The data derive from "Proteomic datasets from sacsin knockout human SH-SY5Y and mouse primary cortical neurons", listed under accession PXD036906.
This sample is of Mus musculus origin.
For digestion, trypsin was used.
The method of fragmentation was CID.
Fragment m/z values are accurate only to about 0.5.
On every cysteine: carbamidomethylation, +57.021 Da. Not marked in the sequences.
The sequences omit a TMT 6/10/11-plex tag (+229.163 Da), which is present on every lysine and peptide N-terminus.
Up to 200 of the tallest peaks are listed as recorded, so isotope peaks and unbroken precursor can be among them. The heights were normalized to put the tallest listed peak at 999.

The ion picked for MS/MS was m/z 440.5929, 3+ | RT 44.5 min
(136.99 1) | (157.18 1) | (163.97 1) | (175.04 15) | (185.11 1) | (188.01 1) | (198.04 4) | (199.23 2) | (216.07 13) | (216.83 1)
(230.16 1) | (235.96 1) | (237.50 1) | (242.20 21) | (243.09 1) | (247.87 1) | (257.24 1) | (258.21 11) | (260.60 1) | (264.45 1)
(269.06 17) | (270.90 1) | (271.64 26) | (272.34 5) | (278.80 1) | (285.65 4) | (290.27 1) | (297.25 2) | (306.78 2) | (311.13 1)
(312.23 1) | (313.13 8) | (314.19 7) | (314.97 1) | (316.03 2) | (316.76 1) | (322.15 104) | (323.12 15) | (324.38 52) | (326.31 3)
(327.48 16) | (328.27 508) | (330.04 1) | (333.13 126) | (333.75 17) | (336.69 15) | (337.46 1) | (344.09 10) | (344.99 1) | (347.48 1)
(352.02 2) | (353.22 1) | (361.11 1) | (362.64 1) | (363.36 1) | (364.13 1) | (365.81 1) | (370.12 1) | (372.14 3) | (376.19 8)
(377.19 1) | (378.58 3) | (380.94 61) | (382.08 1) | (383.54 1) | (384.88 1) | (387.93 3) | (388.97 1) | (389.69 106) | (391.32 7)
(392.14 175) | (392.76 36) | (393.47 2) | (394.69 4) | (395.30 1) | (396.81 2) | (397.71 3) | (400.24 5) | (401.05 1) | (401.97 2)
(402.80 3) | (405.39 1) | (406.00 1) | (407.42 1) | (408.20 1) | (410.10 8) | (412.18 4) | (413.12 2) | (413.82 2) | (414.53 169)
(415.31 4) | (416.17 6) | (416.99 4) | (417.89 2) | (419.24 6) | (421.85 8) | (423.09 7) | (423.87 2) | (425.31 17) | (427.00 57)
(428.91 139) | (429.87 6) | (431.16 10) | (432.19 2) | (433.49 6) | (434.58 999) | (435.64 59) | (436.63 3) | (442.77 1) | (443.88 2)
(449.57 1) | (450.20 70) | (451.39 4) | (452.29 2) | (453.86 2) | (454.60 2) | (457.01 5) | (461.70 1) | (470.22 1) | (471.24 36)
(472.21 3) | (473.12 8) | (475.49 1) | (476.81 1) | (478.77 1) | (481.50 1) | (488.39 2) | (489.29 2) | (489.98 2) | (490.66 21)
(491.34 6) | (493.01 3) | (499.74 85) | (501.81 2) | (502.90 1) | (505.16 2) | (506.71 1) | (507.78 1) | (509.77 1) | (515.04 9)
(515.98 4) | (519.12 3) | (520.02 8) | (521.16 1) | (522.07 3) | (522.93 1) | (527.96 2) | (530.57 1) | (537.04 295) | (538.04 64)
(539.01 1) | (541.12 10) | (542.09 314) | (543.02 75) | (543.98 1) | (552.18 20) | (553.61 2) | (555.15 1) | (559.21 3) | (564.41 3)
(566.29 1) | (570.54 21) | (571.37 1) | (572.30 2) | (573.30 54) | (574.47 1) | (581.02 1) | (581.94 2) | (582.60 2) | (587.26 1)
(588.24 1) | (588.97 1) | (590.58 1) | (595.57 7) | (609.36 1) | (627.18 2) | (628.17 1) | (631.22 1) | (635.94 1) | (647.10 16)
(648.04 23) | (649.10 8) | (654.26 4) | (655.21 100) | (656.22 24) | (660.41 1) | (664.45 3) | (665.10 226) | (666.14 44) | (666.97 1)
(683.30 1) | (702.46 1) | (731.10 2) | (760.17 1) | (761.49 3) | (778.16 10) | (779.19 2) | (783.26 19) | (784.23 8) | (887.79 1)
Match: AAVAIQSQFR
Reliability: firm, 99%
Could also be: nothing close
Monoisotopic mass: 1318.7560 Da | Precursor mass error: +0.6 ppm | Cleavages seen: 7 of 9 | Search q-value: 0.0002 | Measured neutral mass: 1318.757 Da
Fragment assignments:
322.15: y(2)
450.20: y(3)
537.04: y(4)
665.10: y(5)
333.13: y(5)^2
389.69: y(6)^2
471.24: b(3)
542.09: b(4)
655.21: b(5)
328.27: b(5)^2
392.14: b(6)^2
499.74: b(8)^2
573.30: b(9)^2
648.04: y(5)-NH3
490.66: b(8)-H2O^2
434.58: p-H2O^3
451.39: y(3) iso1
472.21: b(3) iso1
538.04: y(4) iso1
543.02: b(4) iso1
649.10: y(5)-NH3 iso1
656.22: b(5) iso1
666.14: y(5) iso1